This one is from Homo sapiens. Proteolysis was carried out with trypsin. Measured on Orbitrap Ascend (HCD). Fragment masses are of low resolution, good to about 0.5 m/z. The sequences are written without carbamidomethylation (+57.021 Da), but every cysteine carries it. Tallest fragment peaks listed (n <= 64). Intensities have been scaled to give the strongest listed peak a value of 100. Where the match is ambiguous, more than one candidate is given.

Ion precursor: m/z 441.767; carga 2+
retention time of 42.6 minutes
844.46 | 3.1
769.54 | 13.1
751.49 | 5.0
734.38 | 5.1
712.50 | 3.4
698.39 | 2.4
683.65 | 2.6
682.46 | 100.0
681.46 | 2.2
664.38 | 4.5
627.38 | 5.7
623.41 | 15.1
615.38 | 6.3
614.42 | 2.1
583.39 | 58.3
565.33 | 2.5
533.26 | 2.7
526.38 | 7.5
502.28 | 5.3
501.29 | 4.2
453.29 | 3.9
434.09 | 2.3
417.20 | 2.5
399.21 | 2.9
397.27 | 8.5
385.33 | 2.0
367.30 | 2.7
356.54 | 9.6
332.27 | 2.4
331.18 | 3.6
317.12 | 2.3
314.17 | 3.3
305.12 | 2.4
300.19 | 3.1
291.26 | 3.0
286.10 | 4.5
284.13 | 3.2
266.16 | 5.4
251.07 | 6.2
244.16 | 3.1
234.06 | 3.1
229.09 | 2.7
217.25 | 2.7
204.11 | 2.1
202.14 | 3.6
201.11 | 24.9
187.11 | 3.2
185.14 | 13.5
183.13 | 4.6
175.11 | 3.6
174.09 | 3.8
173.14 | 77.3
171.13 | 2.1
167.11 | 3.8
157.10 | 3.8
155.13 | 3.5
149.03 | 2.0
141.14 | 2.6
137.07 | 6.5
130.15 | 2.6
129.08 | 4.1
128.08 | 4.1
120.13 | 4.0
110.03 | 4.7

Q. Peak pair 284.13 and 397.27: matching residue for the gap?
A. The interval measures 113.14 and matches leucine or isoleucine (L/I), residue mass 113.08.

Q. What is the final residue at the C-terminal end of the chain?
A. Arginine (R)

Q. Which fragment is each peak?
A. y1 = 185.14, y2 = 284.13, y3 = 397.27, y4 = 526.38, y5 = 583.39, y6 = 682.46, b2 = 201.11, b3 = 300.19, b7 = 698.39, y1-H2O = 167.11, y2-H2O = 266.16, y5-H2O = 565.33, b2-H2O = 183.13, a2 = 173.14, y6+i = 683.65

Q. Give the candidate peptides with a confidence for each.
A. SIVGEIVR[+10.0083]
Reliability: 0.98